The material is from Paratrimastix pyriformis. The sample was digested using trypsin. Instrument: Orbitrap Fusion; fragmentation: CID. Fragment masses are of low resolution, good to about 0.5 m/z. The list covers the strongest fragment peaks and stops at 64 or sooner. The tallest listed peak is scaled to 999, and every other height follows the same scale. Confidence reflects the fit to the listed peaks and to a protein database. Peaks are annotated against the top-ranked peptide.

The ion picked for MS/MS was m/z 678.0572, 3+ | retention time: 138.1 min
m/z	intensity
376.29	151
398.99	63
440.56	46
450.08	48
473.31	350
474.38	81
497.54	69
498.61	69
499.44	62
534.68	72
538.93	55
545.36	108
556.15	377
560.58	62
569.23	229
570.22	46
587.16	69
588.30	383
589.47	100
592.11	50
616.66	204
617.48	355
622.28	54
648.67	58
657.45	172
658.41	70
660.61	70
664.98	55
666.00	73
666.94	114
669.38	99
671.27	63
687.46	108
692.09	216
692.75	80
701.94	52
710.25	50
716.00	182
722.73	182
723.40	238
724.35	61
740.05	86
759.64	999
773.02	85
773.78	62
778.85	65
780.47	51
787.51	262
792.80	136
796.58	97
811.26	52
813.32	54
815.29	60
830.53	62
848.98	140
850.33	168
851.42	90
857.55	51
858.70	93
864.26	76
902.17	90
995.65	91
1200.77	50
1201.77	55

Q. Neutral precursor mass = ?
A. From (m/z − 1.00728) × 3 we get 2031.150 Da.

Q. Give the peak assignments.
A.
376.29,y1
473.31,y2
474.38,y2 isotope
538.93,b7^2+
588.30,y3
589.47,y3 isotope
616.66,b9^2+
669.38,y4-H2O
687.46,y4
723.40,b11^2+
780.47,b12^2+
787.51,y12^2+
850.33,b5
851.42,b5 isotope
857.55,y6

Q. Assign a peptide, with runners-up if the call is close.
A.
1) [TMT6plex]-QTMFLPEVGLVDPK[TMT6plex] (prob. 99%)

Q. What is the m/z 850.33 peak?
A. Ion b5 is the peak at m/z 850.33: the first 5 residues (QTMFL), charge 1+.

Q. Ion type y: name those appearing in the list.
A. y1, y2, y3, y4, y6 and y12.

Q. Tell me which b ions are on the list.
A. b5, b7, b9, b11 and b12.